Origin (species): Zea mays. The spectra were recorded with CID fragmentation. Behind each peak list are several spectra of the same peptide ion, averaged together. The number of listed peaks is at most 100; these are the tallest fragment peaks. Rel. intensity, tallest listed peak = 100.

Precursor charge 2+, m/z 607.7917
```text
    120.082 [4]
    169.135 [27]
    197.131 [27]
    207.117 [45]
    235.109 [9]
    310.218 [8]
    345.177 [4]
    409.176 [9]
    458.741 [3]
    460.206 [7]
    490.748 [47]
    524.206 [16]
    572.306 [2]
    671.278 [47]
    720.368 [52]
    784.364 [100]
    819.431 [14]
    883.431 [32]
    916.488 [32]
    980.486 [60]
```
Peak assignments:
mz,ion
409.176,y3+ +M(+15.99)DK
524.206,y4+ +D
671.278,y5+ +F
784.364,y6+ +L
883.431,y7+ +V
980.486,y8+ +P
490.748,y8++
235.109,b2+ +SF
345.177,y3-CH4SO+
460.206,y4-CH4SO+
720.368,y6-CH4SO+
819.431,y7-CH4SO+
916.488,y8-CH4SO+
458.741,y8-CH4SO++
207.117,a2+
169.135,internal PV-CO
197.131,internal PV
310.218,internal PVL
572.306,internal PVLFD
120.082,immonium F
Peptide matches:
  SFPVLFDM(+15.99)DK (99%)
PTMs: oxidation on M8 | Chemical formula: C56H83N11O17S | Cleavages seen: 6 of 9 | Order not fixed by the main ion series: S1-F2, M8-K10